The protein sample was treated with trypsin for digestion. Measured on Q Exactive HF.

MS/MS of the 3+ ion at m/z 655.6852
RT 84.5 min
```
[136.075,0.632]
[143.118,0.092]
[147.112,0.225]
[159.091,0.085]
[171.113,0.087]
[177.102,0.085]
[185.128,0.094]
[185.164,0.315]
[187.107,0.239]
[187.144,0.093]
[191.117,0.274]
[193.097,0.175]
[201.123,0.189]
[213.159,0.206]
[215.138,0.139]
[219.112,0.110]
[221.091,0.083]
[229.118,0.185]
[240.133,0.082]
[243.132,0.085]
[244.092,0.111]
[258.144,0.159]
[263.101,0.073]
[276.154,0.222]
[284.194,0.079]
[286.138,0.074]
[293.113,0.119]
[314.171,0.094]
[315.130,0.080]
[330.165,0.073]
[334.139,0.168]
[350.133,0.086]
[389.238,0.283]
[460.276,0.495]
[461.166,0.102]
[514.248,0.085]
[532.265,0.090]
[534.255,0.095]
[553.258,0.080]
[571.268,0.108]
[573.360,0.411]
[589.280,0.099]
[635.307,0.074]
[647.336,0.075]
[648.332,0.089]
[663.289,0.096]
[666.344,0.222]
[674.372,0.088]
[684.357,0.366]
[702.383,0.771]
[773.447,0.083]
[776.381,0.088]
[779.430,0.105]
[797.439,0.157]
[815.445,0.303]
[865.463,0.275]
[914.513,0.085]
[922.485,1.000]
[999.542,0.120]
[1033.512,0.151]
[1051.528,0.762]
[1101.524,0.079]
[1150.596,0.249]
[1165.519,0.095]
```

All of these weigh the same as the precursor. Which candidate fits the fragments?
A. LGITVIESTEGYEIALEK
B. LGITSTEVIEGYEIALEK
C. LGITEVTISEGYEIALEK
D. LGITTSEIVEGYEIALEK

Candidate D, LGITTSEIVEGYEIALEK.

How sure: very high
What each peak is: 922.485 -> y8, 1051.528 -> y9, 136.075 -> imm(Y), 460.276 -> y4, 573.360 -> y5, 684.357 -> b7-18, 185.164 -> internal IV-28, 815.445 -> b8, 389.238 -> y3, 865.463 -> y7, 1150.596 -> y10, 147.112 -> y1, 276.154 -> y2, 213.159 -> internal IV, 201.123 -> internal VE-28, 229.118 -> internal VE, 193.097 -> internal GY-28, 258.144 -> y2-18, 797.439 -> b8-18, 1033.512 -> y9-18, 215.138 -> internal IT, 293.113 -> internal YE, 314.171 -> internal EIA, 185.128 -> internal IA, 187.144 -> internal IT-28, 143.118 -> a2, 171.113 -> b2, 350.133 -> internal EGY, 243.132 -> internal EI, 914.513 -> b9, 221.091 -> internal GY, 284.194 -> b3, 286.138 -> internal VEG, 330.165 -> internal SEI